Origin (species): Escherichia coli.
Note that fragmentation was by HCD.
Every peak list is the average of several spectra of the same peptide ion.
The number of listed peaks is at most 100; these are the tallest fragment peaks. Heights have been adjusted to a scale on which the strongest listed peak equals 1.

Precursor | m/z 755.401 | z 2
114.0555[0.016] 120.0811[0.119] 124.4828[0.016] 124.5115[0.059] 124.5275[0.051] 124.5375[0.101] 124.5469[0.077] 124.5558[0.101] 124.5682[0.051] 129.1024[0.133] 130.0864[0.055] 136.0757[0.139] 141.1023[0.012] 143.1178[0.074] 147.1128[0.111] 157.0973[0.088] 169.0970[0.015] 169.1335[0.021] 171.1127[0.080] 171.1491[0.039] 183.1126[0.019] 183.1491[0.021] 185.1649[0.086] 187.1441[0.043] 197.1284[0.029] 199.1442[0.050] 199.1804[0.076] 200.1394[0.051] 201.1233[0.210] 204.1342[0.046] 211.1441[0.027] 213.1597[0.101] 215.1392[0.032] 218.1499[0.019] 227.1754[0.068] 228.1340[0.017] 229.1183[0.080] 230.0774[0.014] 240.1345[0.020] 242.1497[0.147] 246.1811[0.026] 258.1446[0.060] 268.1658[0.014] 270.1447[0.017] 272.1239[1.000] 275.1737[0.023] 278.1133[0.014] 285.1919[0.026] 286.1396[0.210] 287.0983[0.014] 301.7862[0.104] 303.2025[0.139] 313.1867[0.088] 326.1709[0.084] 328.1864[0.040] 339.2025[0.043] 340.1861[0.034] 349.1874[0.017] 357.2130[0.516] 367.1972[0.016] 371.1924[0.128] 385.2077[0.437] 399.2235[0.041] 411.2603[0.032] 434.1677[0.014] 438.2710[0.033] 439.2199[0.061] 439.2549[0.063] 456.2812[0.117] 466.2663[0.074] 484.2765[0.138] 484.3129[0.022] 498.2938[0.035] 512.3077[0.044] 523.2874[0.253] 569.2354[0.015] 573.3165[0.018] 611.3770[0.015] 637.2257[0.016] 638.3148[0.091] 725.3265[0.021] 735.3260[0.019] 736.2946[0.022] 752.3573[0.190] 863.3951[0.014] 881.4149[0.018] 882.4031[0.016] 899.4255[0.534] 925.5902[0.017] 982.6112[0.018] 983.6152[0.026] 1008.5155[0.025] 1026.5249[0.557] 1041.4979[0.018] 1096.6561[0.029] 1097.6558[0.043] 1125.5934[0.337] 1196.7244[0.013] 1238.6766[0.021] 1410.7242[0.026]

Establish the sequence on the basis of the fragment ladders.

The precursor is at m/z 755.401, its charge is 2+, and its neutral mass is 1508.787 Da.

y series, read from the C-terminus, beginning at water plus a proton (19.018):
y1 147.1128: +128.0950 = K
y2 246.1811: +99.0683 = V
y3 303.2025: +57.0214 = G
y4 466.2663: +163.0638 = Y
y5 523.2874: +57.0211 = G
y6 638.3148: +115.0274 = D
y7 752.3573: +114.0425 = N
y8 899.4255: +147.0682 = F
y9 1026.5249: +127.0994 = L/I(+14.02)
y10 1125.5934: +99.0685 = V
y11 1238.6766: +113.0832 = L/I
y13 1410.7242: +172.0476 = a gap consistent with D + G
Spacing between the final y ion and MH+: 99.07 = V

The b series is read from the N-terminus and starts from a proton (1.007):
b? 157.0973: +156.0900 = a gap consistent with R, or G + V
b? 272.1239: +115.0266 = D
b? 385.2077: +113.0838 = L/I
b? 484.2765: +99.0688 = V
b? 611.3770: +127.1005 = L/I(+14.02)

From b 157.0973, y 1410.7242 and the neutral mass: 57.02 = G

For the matched peptide, VGDIVI(+14.02)FNDGYGVK, the calculated mass is 1508.787 Da. Note that the steps do not separate L from I.

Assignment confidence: 99%
Peak identities:
ion	m/z
imm(F)	120.0811
a2	129.1024
y1-NH3	130.0864
imm(Y)	136.0757
y1	147.1128
b2	157.0973
IV-CO internal	185.1649
VI(+14.02)-CO internal	199.1804
DI-CO internal	201.1233
IV internal	213.1597
VI(+14.02) internal	227.1754
DI internal	229.1183
ND internal	230.0774
y2	246.1811
b3	272.1239
I(+14.02)F internal	275.1737
GYG internal	278.1133
y3-H2O	285.1919
GDI internal	286.1396
NDG internal	287.0983
y3	303.2025
DIV internal	328.1864
a4	357.2130
b4-H2O	367.1972
b4	385.2077
FNDG internal	434.1677
a5	456.2812
y4	466.2663
b5	484.2765
y5	523.2874
b6	611.3770
y6	638.3148
y7-NH3	735.3260
y7	752.3573
y8-H2O	881.4149
y8-NH3	882.4031
y8	899.4255
y9-H2O	1008.5155
y9	1026.5249
y10	1125.5934
y11	1238.6766
y13	1410.7242